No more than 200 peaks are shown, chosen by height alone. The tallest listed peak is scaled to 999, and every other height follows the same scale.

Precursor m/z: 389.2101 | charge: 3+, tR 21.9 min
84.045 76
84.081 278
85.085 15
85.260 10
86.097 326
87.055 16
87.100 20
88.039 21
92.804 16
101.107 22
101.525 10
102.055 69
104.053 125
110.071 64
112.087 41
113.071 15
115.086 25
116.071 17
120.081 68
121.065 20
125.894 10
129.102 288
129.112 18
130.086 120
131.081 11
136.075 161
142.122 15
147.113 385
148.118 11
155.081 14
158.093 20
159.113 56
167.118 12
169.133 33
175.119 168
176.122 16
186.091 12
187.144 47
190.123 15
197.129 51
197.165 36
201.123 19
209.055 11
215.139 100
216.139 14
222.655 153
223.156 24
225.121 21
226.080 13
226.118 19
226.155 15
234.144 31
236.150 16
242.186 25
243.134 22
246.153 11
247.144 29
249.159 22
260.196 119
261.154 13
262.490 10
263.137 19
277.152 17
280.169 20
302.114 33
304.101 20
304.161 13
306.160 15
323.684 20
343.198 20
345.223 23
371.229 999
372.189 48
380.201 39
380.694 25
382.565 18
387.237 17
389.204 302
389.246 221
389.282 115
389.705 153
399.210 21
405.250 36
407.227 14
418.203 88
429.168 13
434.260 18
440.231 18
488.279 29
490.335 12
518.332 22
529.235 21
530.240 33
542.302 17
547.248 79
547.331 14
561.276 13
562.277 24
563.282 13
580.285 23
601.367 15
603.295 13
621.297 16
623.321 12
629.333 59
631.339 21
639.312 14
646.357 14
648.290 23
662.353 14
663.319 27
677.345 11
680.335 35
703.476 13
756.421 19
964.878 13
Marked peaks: 84.045 = immonium E-H2O | 84.081 = immonium K-NH3 | 85.085 = immonium K-NH3 iso1 | 86.097 = immonium L/I | 87.055 = immonium N | 87.100 = immonium L/I iso1 | 101.107 = a1 | 102.055 = immonium E | 112.087 = immonium R-NH3 | 129.112 = immonium R | 136.075 = immonium Y | 158.093 = y1-NH3 | 175.119 = y1 | 176.122 = y1 iso1 | 242.186 = b2 | 304.161 = y2 | 372.189 = y6-H2O++ | 387.237 = b3-H2O | 405.250 = b3 | 418.203 = y3 | 490.335 = a4 | 518.332 = b4 | 529.235 = y4-H2O | 547.248 = y4 | 601.367 = b5-H2O | 648.290 = y5
Peptide call: KIYLTENER (0.90)
PTMs: none; Share of listed intensity explained: 26%; Cleavages seen: 7 of 8; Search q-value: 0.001; From protein: Large ribosomal subunit assembly factor BipA (bipA, A0A1H4NT67); Residues: 586-594

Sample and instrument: The origin of the sample is Maribacter sp. MAR_2009_72. Sample conditions: strain: MAR_2009_72 (DSM 29384); material: cells; medium: HaHa_100V with 0.3 g/L casamino acids; treatment: galactose; dose: 2 g/L; time: harvest at OD600 0.25. The protein sample was treated with trypsin for digestion. Acquired on Q Exactive HF with HCD.